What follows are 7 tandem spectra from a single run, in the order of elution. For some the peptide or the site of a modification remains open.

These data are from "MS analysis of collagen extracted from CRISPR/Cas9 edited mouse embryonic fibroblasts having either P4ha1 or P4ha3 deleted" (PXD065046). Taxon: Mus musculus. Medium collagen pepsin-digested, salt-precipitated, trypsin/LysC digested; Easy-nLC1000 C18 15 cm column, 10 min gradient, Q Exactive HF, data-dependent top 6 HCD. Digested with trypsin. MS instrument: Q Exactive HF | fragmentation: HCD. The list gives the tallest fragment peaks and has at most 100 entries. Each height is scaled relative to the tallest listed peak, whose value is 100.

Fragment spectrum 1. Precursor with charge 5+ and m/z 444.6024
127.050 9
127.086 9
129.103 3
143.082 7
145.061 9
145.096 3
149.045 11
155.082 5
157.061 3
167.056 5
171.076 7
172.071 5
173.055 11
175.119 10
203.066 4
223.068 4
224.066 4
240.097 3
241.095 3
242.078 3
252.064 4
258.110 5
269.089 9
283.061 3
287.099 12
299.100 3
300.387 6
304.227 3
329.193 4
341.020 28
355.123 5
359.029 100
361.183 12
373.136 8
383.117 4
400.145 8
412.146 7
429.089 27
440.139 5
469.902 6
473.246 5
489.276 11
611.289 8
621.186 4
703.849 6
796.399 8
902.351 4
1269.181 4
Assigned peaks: a2 (145.061), b2 (173.055), y1 (175.119), internal P(+15.99)GS-H2O (240.097), internal P(+15.99)GS (258.110), b3-H2O (269.089), b3 (287.099), y3 (361.183), internal P(+15.99)GSD (373.136), b4-NH3 (383.117), b4 (400.145), b5-NH3 (440.139), y4 (489.276), internal PGRDGQ (611.289), y13(2+) (703.849), y7 (796.399)
Top hit: DGNP(+15.99)GSDGPPGRDGQP(+15.99)GHKGER
Confidence in the match: 35%
Alternative assignments: something unlisted (prob. 65%)

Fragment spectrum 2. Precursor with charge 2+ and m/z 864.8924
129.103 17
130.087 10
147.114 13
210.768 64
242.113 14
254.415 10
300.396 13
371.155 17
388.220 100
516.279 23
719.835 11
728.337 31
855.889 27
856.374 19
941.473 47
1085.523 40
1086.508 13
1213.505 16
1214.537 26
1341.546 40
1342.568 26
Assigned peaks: y1-H2O (129.103), y1-NH3 (130.087), y1 (147.114), internal P(+15.99)GA (242.113), internal P(+15.99)GAE (371.155), y4 (388.220), y6 (516.279), y16-NH3(2+) (719.835), y16(2+) (728.337), precursor-H2O(2+) (855.889), precursor-NH3(2+) (856.374), y10 (941.473), y12 (1085.523), b13 (1213.505), y13 (1214.537), b15 (1341.546), b15 iso1 (1342.568)
Top hit: EGSP(+15.99)GAEGSPGRDGAP(+15.99)GAK
Confidence in the match: 40%
Alternative assignments: something unlisted (prob. 60%)

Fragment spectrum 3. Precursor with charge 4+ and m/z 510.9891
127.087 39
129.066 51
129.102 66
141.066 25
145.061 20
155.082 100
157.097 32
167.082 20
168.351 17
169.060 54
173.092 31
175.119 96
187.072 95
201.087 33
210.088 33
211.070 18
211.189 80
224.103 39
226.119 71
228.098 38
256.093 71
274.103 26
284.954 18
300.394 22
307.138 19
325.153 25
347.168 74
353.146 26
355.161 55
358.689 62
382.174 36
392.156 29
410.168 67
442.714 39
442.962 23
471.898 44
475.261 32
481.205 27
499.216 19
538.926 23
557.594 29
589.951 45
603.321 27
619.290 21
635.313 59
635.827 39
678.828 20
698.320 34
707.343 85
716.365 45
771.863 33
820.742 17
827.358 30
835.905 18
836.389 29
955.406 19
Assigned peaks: internal PG-CO (127.087), internal GA (129.066), internal GS (145.061), internal PG (155.082), b2-H2O (169.060), internal AE-CO (173.092), y1 (175.119), b2 (187.072), internal AE (201.087), internal PGA (226.119), b3-H2O (256.093), b3 (274.103), y3 (347.168), b4-H2O (353.146), internal PGAE (355.161), y7(2+) (358.689), b5-H2O (410.168), y19(4+) (442.714), y19(4+) iso1 (442.962), y15(3+) (471.898), y4 (475.261), b6-H2O (481.205), b6 (499.216), y18(3+) (557.594), y19(3+) (589.951), y6 (603.321), y13(2+) (635.313), y14(2+) (678.828), y15(2+) (707.343), y7 (716.365), y16(2+) (771.863), y18(2+) (835.905)
Top hit: EGSPGAEGSPGRDGAP(+15.99)GAKGDR
Confidence in the match: 90%
Mass error: +0.8 ppm | Intensity explained: 68% | Bond coverage: 12 of 21 | Taxon: Mus musculus | Residues the ladder does not order: E1-G2, G5-A6, P10-A15, G17-A18, G20-D21

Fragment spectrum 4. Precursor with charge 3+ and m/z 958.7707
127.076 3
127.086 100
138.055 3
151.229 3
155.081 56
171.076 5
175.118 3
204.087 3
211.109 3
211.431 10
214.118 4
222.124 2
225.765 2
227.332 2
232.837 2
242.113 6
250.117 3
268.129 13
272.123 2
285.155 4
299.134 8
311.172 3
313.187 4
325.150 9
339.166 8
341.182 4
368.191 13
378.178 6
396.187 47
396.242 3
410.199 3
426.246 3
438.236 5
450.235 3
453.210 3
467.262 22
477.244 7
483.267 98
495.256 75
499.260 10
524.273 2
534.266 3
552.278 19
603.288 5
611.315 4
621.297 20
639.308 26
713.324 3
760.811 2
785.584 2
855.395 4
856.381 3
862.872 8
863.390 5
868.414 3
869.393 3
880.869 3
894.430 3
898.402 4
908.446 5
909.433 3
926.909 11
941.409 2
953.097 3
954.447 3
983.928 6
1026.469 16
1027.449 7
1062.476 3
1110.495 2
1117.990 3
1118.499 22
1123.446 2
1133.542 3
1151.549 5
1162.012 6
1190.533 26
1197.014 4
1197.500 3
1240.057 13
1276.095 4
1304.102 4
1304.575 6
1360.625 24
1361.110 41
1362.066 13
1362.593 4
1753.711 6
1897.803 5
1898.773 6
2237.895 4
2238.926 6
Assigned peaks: a2 (127.086), b2 (155.081), internal P(+15.99)G (171.076), y1 (175.118), internal PP(+15.99) (211.109), internal VN (214.118), internal P(+15.99)GA (242.113), b3-H2O (250.117), b3 (268.129), internal GAVG (285.155), internal GAP(+15.99)G (299.134), b4 (325.150), internal PP(+15.99)GA (339.166), internal P(+15.99)GAV (341.182), a5 (368.191), b5-H2O (378.178), b5 (396.187), y4 (426.246), internal PP(+15.99)GAV (438.236), a6 (467.262), b6-H2O (477.244), y5 (483.267), b6 (495.256), b7-H2O (534.266), b7 (552.278), a8 (611.315), b8-H2O (621.297), b8 (639.308), y15(2+) (713.324), y9 (855.395), y18(2+) (862.872), y19(2+) (898.402), b11 (908.446), y20(2+) (926.909), precursor-NH3(3+) (953.097), y21(2+) (983.928), y11 (1026.469), b13-NH3 (1062.476), y24(2+) (1118.499), y25(2+) (1162.012), y26(2+) (1190.533), y27(2+) (1240.057), y29(2+) (1304.102), y30(2+) (1360.625), y30(2+) iso1 (1361.110)
Top hit: GPP(+15.99)GAVGSP(+15.99)GVNGAP(+15.99)GEAGRDGNP(+15.99)GSDGPPGR
Confidence in the match: 70%
Alternative assignments: something unlisted (prob. 30%)

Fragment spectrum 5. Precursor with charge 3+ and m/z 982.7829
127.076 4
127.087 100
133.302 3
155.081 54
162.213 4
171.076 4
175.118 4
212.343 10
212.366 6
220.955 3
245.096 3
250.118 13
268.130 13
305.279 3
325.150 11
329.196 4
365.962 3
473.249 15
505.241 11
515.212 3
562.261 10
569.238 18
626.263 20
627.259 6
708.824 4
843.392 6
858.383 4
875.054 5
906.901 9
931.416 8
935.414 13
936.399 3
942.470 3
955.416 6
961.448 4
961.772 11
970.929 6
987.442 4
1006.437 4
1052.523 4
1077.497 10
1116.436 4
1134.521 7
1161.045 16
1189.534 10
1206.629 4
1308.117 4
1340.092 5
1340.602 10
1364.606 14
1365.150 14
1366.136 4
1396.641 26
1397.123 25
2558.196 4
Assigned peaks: a2 (127.087), b2 (155.081), internal P(+15.99)G (171.076), y1 (175.118), internal PM(+15.99) (245.096), b3-H2O (250.118), b3 (268.130), b4 (325.150), y3 (329.196), y5 (473.249), b6-CH4SO (505.241), internal P(+15.99)GAEGS (515.212), b7-CH4SO (562.261), b6 (569.238), b7 (626.263), b7 iso1 (627.259), y15(2+) (708.824), y9 (843.392), y18(2+) (858.383), y19(2+) (906.901), y30(3+) (931.416), y20(2+) (935.414), b11-CH4SO (942.470), precursor-CH4SO(3+) (961.448), precursor-CH4SO(3+) iso1 (961.772), y21(2+) (970.929), y11 (987.442), b11 (1006.437), b12 (1077.497), b13 (1134.521), y25(2+) (1161.045), y26(2+) (1189.534), y29-CH4SO(2+) (1308.117), y29(2+) (1340.092), y29(2+) iso1 (1340.602), y30(2+) (1396.641), y30(2+) iso1 (1397.123), y28-CH4SO (2558.196)
Top hit: GPP(+15.99)GPM(+15.99)GPP(+15.99)GLAGPP(+15.99)GESGREGSP(+15.99)GAEGSPGR
Confidence in the match: 35%
Alternative assignments: something unlisted (prob. 65%)

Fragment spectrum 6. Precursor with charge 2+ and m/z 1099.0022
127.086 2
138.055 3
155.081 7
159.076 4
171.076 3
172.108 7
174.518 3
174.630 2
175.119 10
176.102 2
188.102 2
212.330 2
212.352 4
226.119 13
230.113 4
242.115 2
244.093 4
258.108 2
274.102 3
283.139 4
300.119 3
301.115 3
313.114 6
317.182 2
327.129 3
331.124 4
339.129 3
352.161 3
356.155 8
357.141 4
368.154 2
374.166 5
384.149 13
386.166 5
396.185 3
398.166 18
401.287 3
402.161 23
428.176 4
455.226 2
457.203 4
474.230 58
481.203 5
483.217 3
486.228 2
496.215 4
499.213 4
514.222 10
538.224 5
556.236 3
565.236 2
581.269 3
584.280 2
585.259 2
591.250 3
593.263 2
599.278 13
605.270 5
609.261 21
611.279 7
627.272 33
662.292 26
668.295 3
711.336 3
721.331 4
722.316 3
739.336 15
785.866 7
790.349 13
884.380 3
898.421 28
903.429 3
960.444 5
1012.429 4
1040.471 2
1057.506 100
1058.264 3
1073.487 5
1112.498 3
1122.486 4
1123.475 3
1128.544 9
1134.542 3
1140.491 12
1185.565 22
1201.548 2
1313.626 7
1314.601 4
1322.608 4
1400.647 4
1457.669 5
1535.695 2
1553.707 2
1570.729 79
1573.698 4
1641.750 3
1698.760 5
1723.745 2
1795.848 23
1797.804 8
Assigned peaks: internal PG-CO (127.086), internal PG (155.081), internal TG (159.076), internal P(+15.99)G (171.076), y1 (175.119), internal GAP (226.119), internal TGA (230.113), internal GAP(+15.99) (242.115), internal P(+15.99)GS (258.108), b3 (274.102), internal GAPG (283.139), internal P(+15.99)GE (300.119), b4-H2O (313.114), b4 (331.124), a5 (374.166), b5-H2O (384.149), internal P(+15.99)GSQ (386.166), internal PGAP(+15.99)G (396.185), b5 (402.161), y4-NH3 (457.203), y4 (474.230), b6-H2O (481.203), internal PGAP(+15.99)GS (483.217), b6 (499.213), internal P(+15.99)GSQGA (514.222), b7-H2O (538.224), b7 (556.236), y12-H2O(2+) (584.280), a8 (599.278), y5 (605.270), b8-H2O (609.261), b8 (627.272), y6 (662.292), b9-H2O (722.316), y16(2+) (785.866), y7 (790.349), b11 (884.380), y19(2+) (898.421), y8 (903.429), y9 (960.444), b12 (1012.429), y10-NH3 (1040.471), y10 (1057.506), a14 (1112.498), b14-H2O (1122.486), b14-NH3 (1123.475), y11 (1128.544), b14 (1140.491), y12 (1185.565), y13 (1313.626), y14 (1400.647), y15 (1457.669), b18 (1535.695), y16-NH3 (1553.707), y16 (1570.729), y17 (1641.750), y18 (1698.760), b20 (1723.745), y19 (1795.848)
Top hit: GDTGAPGAP(+15.99)GSQGAPGLQGMP(+15.99)GER
Confidence in the match: 75%
Alternative assignments: something unlisted (prob. 25%)

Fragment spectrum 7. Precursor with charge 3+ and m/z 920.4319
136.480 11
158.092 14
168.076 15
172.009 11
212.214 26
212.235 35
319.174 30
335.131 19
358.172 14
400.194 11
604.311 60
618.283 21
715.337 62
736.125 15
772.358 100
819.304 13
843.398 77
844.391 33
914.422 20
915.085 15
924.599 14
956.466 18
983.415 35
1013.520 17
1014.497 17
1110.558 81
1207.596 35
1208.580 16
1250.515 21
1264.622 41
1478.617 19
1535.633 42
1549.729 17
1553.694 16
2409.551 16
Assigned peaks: a2 (158.092), b2-H2O (168.076), y3 (319.174), y7(2+) (358.172), internal GERG (400.194), y13(2+) (604.311), y6 (618.283), y7 (715.337), y8 (772.358), y9 (843.398), y9 iso1 (844.391), precursor-H2O(3+) (914.422), y10 (956.466), b11-NH3 (983.415), y11 (1013.520), y12 (1110.558), y13 (1207.596), y13 iso1 (1208.580), b14-NH3 (1250.515), y14 (1264.622), b16-NH3 (1478.617), b17-NH3 (1535.633), y17 (1549.729)
Top hit: QGPSGSSGERGPP(+15.99)GPMGPPGLAGPP(+15.99)GESGR
Confidence in the match: 35%
Alternative assignments: something unlisted (prob. 65%)